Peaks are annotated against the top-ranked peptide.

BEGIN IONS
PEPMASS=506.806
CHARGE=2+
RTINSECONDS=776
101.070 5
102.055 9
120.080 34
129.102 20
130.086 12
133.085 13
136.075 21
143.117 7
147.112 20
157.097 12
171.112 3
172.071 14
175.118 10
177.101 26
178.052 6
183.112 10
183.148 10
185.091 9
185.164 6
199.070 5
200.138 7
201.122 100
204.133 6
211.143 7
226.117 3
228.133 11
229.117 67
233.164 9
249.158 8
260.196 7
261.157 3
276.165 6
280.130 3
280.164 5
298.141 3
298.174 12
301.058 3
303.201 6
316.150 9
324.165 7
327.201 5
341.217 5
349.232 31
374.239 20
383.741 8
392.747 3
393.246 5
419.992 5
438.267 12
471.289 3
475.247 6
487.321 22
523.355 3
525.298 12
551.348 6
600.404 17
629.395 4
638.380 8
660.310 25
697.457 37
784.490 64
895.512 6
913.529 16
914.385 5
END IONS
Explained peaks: 147.11 (y1 +K), 260.20 (y2 +I), 374.24 (y3 +N), 487.32 (y4 +L), 600.40 (y5 +L), 697.46 (y6 +P), 349.23 (y6^2), 784.49 (y7 +S), 392.75 (y7^2), 913.53 (y8 +E), 229.12 (b2 +VE), 316.15 (b3 +S), 129.10 (y1-H2O), 130.09 (y1-NH3), 383.74 (y7-H2O^2), 895.51 (y8-H2O), 298.14 (b3-H2O), 201.12 (a2), 157.10 (int(SP-CO)), 183.15 (int(PL-CO)), 185.09 (int(SP)), 200.14 (int(LN-CO)), 211.14 (int(PL)), 228.13 (int(LN)), 280.16 (int(SPL-H2O)), 298.17 (int(SPL)), 341.22 (int(LLN)), 438.27 (int(PLLN)), 551.35 (int(PLLNI)), 102.06 (imm. E)
Top hit: VESPLLNIK, 99%
Modified residues: none; Bond coverage: 8 of 8; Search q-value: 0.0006; Organism: Dictyostelium discoideum; Precursor neutral mass: 1011.597 Da

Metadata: Species in the dataset: Dictyostelium discoideum and Salmonella enterica subsp. enterica serovar Typhimurium str. 14028S. The study asks how the Salmonella Typhimurium effectors SopB and SifA remodel the Salmonella-containing vacuole in the amoeba Dictyostelium discoideum. Fractions enriched in the vacuoles were isolated from amoebae infected with wild-type, sopB or sifA bacteria and analysed by gel-fractionated shotgun proteomics. Sample conditions: fraction: gel slice 4. Peptides were produced with trypsin as the protease. The measurements used Q Exactive as the mass spectrometer and HCD for fragmentation.